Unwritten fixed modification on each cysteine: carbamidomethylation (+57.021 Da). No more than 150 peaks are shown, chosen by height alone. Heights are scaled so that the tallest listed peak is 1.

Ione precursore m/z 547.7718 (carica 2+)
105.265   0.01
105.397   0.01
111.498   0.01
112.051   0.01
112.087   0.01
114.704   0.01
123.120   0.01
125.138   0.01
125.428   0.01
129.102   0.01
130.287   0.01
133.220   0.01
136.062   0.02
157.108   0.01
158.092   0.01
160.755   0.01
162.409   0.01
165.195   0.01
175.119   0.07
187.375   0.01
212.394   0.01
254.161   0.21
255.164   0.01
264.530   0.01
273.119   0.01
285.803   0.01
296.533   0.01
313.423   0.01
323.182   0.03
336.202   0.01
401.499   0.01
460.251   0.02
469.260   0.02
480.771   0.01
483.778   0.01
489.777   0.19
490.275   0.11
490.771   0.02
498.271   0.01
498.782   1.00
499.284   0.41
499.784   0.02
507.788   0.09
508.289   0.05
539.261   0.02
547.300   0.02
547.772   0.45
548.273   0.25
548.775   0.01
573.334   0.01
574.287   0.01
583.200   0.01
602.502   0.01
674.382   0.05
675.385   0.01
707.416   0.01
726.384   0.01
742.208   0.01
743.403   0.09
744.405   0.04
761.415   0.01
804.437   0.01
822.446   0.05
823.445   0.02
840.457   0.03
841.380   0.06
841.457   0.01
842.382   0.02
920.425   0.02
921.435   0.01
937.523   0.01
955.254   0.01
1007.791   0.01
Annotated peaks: y_1 +R = 175.119, y_4 +GLD = 460.251, y_5 +I = 573.334, y_6 +T = 674.382, y_7 +S[Phospho] = 841.380, b_2 +RP = 254.161, b_8 = 920.425, y_1-H2O = 157.108, y_1-NH3 = 158.092, y_2-NH3 = 273.119, y_7-H3PO4 = 743.403, y_8-H3PO4 = 840.457, b_3-H3PO4 = 323.182, b_7-H3PO4 = 707.416, b_8-H3PO4 = 822.446, prec-H3PO4++ = 498.782, prec-NH3++ = 539.261, prec++ = 547.772, imm(R-NH3) = 112.087, b_2 M+1 = 255.164, prec-H3PO4++ M+1 = 499.284, prec-H3PO4++ M+2 = 499.784, prec++ M+1 = 548.273, prec++ M+2 = 548.775, y_6 M+1 = 675.385, y_7-H3PO4 M+1 = 744.405, b_8-H3PO4 M+1 = 823.445, y_8-H3PO4 M+1 = 841.457, y_7 M+1 = 842.382, b_8 M+1 = 921.435
Plausible peptides:
#1 RPS[Phospho]TIGLDR	0.98
Modified residues: phosphorylation on S3; Calculated monoisotopic mass: 1093.5281 Da; Explained intensity: 80%; Bond coverage: 5 of 8; Residues the ladder does not order: R1-P2, G6-D8

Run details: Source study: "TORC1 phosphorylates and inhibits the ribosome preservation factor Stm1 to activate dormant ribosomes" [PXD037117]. The study's record names Saccharomyces cerevisiae and Homo sapiens. Recorded for this sample: extract: phosphopeptides (Fe(III)-IMAC enrichment). Acquisition instrument: Orbitrap Fusion Lumos.